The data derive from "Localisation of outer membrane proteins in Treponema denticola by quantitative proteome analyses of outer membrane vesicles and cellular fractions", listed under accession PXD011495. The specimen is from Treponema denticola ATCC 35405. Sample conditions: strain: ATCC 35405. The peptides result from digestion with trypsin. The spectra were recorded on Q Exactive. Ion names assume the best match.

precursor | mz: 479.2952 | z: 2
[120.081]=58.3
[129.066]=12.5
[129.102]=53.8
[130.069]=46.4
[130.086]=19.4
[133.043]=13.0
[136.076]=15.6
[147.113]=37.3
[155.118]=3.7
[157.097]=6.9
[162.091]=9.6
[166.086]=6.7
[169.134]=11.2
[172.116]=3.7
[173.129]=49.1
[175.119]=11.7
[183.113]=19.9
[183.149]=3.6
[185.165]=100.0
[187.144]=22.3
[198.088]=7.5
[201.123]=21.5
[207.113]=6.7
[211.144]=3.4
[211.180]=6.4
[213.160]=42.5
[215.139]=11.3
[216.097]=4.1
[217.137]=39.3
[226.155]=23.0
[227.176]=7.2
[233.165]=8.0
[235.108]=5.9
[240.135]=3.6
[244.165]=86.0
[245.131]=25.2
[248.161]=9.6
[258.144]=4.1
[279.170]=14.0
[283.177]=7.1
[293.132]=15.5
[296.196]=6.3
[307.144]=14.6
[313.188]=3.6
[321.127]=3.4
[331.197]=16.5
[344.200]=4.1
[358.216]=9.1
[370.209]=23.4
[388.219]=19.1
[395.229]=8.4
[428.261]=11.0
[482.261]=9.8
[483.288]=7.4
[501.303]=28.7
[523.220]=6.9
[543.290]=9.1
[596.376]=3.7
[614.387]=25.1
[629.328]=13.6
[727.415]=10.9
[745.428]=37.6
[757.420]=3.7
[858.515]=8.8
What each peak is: 147.113 = y1 +K; 244.165 = y2 +P; 331.197 = y3 +S; 388.219 = y4 +G; 501.303 = y5 +L; 614.387 = y6 +L; 745.428 = y7 +M; 858.515 = y8 +L; 213.160 = b2 +VL; 344.200 = b3 +M; 129.102 = y1-H2O; 130.086 = y1-NH3; 226.155 = y2-H2O; 313.188 = y3-H2O; 370.209 = y4-H2O; 483.288 = y5-H2O; 596.376 = y6-H2O; 727.415 = y7-H2O; 185.165 = a2; 217.137 = int LM-CO; 227.176 = int LL; 240.135 = int LGS-H2O; 245.131 = int LM; 258.144 = int LGS; 358.216 = int LML
Putative IDs:
  VLMLLGSPK (99%)
Modifications: none
Formula: C44H80N10O11S
Precursor mass error: +3.1 ppm
Share of listed intensity explained: 56%
Bond coverage: 8 of 8
Order not shown by the fragments: none